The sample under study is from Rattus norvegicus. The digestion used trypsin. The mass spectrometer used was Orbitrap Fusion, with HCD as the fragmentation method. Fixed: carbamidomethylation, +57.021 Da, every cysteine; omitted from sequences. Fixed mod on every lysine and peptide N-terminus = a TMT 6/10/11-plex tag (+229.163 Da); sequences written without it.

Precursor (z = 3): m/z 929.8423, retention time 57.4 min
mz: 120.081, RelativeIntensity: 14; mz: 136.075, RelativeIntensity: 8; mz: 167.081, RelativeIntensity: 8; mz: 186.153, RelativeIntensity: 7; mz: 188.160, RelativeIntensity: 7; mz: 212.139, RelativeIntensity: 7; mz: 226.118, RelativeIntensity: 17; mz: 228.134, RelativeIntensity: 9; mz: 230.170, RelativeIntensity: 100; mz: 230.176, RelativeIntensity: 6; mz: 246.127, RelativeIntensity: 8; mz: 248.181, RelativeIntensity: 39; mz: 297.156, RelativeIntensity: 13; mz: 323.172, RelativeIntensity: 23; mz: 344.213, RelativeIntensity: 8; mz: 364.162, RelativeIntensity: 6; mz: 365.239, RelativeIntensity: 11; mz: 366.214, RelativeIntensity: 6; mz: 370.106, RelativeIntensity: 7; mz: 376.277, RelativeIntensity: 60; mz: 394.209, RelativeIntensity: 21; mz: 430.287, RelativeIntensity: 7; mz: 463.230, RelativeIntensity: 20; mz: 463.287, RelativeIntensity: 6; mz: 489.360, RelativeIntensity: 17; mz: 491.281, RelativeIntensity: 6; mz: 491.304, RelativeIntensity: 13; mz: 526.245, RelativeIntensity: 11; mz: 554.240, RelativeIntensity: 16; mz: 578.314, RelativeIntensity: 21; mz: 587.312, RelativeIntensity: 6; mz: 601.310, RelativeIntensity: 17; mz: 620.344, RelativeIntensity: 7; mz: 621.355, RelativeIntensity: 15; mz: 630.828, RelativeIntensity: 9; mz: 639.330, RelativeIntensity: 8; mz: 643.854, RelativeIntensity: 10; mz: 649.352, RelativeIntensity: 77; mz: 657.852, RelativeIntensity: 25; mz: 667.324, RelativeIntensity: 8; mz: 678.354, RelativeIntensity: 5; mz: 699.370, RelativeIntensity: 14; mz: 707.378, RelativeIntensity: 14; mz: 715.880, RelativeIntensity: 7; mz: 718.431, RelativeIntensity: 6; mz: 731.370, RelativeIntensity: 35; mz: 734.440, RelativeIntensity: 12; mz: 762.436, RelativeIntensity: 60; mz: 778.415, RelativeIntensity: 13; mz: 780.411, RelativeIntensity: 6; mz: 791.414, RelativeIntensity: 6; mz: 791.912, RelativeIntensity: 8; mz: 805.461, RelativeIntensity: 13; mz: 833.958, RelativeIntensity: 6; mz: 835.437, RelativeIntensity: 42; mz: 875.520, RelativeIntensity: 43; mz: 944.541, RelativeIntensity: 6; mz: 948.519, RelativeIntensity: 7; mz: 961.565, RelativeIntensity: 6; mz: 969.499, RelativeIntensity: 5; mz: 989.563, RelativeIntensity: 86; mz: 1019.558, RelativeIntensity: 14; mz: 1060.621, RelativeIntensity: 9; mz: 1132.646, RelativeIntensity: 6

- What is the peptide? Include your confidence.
  NFSAIINPPQACILAIGASEDK
Confidence in the match: 0.99

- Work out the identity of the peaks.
  376.277 = y1 | 491.304 = y2 | 620.344 = y3 | 707.378 = y4 | 778.415 = y5 | 835.437 = y6 | 948.519 = y7 | 1019.558 = y8 | 1132.646 = y9 | 344.213 = b1 | 491.281 = b2 | 578.314 = b3 | 649.352 = b4 | 762.436 = b5 | 875.520 = b6 | 989.563 = b7 | 463.287 = a2 | 621.355 = a4 | 734.440 = a5 | 961.565 = a7 | 226.118 = internal-PQ | 228.134 = internal-IN | 297.156 = internal-PQA | 323.172 = internal-PPQ | 394.209 = internal-PPQA | 554.240 = internal-PPQAC | 667.324 = internal-PPQACI | 120.081 = imm(F) | 230.170 = cleaved tag

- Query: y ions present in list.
  y1, y2, y3, y4, y5, y6, y7, y8 and y9.

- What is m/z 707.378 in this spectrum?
  Peak m/z 707.378 -> y4: the last 4 residues (SEDK), charge 1+.

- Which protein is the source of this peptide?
  Dihydrolipoyllysine-residue acetyltransferase component of pyruvate dehydrogenase complex, mitochondrial (Dlat, P08461), residues 560 to 581.